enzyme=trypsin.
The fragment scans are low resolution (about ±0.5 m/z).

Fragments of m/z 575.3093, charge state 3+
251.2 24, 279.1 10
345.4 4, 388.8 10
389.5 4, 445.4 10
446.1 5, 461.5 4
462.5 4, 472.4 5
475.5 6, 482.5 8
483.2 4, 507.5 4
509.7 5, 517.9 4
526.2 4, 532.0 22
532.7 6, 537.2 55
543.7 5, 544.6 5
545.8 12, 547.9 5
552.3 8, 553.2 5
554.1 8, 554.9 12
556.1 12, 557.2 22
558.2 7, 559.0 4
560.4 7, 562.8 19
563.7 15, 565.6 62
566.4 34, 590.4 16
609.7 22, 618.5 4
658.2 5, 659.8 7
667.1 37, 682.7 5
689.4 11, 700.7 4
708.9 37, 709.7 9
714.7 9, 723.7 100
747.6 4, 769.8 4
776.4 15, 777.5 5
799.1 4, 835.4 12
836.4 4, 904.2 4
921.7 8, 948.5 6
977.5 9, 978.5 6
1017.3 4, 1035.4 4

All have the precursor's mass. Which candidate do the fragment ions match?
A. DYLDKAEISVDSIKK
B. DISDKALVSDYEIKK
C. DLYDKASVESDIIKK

DYLDKAEISVDSIKK, candidate A. A count of matched b and y ions gives 18 for A, 3 for B and 8 for C.

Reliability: firm
Assignments:
723.7: y13++
537.2: y14+++
667.1: y12++
251.2: a2
609.7: y11++
590.4: y5
776.4: y7
835.4: b7
545.8: y10++
689.4: y6
279.1: b2
388.8: y7++
445.4: y8++
948.5: b8
777.5: y7 isotope
836.4: b7 isotope
1035.4: b9